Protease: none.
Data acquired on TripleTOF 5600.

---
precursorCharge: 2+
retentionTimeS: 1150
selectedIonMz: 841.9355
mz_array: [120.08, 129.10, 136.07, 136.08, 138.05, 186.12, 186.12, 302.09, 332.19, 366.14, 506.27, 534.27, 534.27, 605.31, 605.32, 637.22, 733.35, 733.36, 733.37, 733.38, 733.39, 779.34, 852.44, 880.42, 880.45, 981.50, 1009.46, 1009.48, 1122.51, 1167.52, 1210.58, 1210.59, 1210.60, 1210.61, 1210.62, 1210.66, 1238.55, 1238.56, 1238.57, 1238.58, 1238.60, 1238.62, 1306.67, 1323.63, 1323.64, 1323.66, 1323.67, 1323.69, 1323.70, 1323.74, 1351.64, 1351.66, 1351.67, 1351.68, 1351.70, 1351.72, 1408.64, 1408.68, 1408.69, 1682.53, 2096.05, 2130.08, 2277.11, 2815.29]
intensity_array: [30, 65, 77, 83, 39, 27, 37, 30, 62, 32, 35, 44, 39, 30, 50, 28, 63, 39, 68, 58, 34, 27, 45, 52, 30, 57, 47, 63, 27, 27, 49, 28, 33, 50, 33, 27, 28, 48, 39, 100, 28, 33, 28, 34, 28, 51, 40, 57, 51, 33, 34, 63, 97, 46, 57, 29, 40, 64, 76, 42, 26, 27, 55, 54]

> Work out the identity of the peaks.
332.19 -> y(3) +GKQ; 534.27 -> b(4); 605.31 -> b(5) +A; 733.37 -> b(6) +Q; 880.42 -> b(7) +F; 1009.48 -> b(8) +E; 1238.58 -> b(11) +ASA; 1351.67 -> b(12) +L; 1408.69 -> b(13) +G; 852.44 -> a(7); 1210.59 -> a(11); 1323.67 -> a(12); 120.08 -> imm(F); 136.07 -> imm(Y)

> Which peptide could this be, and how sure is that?
1) RDYVAQFEASALGKQ (almost certain, 99%)